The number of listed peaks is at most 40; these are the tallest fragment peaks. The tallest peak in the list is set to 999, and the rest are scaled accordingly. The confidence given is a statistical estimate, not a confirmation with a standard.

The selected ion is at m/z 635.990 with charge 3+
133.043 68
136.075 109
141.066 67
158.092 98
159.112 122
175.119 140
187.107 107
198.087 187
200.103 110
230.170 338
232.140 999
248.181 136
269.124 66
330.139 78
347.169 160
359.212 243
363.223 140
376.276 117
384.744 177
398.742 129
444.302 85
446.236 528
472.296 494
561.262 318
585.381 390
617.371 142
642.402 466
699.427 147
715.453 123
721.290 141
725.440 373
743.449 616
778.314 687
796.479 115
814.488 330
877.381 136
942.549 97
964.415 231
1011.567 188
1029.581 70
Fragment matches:
175.119: y1+
232.140: y2+
347.169: y3+
446.236: y4+
561.262: y5+
721.290: y6+
778.314: y7+
877.381: y8+
964.415: y9+
359.212: b1+
472.296: b2+
585.381: b3+
642.402: b4+
743.449: b5+
814.488: b6+
942.549: b7+
1029.581: b8+
158.092: y1-NH3+
330.139: y3-NH3+
725.440: b5-H2O+
796.479: b6-H2O+
1011.567: b8-H2O+
444.302: a2+
715.453: a5+
159.112: internal SV-CO
187.107: internal SV
200.103: internal AQ
133.043: imm(C(cam))
230.170: intact tag
Putative peptide: (tmt)-EILGTAQSVGC(cam)N(deam)VDGR
Certainty: 0.99
Other candidates: none found
Calculated mass: 1904.9465 Da; Share of listed intensity explained: 85%; Backbone bonds with an ion: 15 of 15; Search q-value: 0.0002; From protein: Large ribosomal subunit protein uL11 (RPL12, P30050); Residues: 131-146; Taxon: Homo sapiens; Observed mass: 1904.948 Da; Residues whose order the peaks leave open: none

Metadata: Organism: Homo sapiens. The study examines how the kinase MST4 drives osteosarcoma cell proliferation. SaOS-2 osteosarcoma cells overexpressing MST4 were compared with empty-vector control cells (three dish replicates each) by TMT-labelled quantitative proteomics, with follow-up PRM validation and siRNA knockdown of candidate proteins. Sample details: strain: SaOS-2; material: osteosarcoma cells; tmt mix: MST4 overexpression and empty vector control, three replicates each. Digestion enzyme: trypsin. Acquisition: HCD on Orbitrap Fusion.